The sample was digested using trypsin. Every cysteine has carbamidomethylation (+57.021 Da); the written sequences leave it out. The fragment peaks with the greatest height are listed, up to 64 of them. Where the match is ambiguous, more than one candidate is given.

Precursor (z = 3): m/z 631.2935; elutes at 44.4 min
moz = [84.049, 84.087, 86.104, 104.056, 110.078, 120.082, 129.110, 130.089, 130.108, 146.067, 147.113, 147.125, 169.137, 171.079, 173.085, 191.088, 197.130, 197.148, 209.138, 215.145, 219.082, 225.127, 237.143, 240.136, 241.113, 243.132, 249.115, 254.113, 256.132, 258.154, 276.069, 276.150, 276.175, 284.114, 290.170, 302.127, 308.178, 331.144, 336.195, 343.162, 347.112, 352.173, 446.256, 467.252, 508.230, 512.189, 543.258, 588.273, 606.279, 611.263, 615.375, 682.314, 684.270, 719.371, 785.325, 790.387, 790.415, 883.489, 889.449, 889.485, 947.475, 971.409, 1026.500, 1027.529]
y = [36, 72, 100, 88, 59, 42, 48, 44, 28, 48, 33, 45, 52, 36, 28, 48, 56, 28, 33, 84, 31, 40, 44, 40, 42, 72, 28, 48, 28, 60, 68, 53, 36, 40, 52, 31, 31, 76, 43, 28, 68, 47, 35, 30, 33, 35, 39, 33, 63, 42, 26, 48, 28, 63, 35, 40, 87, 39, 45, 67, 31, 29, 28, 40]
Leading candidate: MSTTACDVHVAICGIEK (99%)
PTMs: only the fixed ones; Formula: C77H130N22O27S3; Backbone bonds with an ion: 9 of 16; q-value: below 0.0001; Precursor neutral mass: 1890.859 Da
Marked peaks:
a1: 104.056
y7: 790.415
internal ICG: 331.144
y8: 889.485
y5: 606.279
y6: 719.371
y2-18: 258.154
y2: 276.150
a2: 191.088
y1-17: 130.089
y4: 446.256
internal CDVH: 512.189
y1: 147.113
y5-18: 588.273
b2: 219.082
b3-18: 302.127
y9: 1026.500